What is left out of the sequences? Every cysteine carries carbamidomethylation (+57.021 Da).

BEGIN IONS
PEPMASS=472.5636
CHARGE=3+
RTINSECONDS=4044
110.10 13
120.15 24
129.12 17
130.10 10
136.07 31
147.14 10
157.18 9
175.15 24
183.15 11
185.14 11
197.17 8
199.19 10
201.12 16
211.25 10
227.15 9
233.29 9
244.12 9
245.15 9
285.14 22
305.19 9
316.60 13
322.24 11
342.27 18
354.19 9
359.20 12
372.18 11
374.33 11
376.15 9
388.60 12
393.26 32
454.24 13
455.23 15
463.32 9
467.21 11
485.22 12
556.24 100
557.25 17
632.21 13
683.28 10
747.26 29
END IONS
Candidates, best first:
- FHSIM[+15.9949]DIYAFR: confident
Elemental formula: C66H94N16O17S
Theoretical neutral mass: 1414.6704 Da
Mass error: -1.0 ppm
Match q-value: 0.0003
Order not fixed by the main ion series: F1-H2
Fragment matches: 110.10 is imm(H) | 120.15 is imm(F) | 136.07 is imm(Y) | 175.15 is y1 | 197.17 is y3(2+) | 285.14 is b2 | 305.19 is y2-17 | 316.60 is b5(2+) | 322.24 is y2 | 354.19 is b3-18 | 372.18 is b3 | 374.33 is b6(2+) | 393.26 is y3 | 467.21 is b4-18 | 485.22 is b4 | 556.24 is y4 | 557.25 is y4 M+1 | 632.21 is b5 | 747.26 is b6

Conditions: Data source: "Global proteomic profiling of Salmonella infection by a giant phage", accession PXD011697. Sample organism: Salmonella phage SPN3US. Conditions of this sample: material: cells; medium: M9CA medium with glucose. The protease used was trypsin. Instrument used: Orbitrap Fusion Lumos. Fragment masses are of low resolution, good to about 0.5 m/z.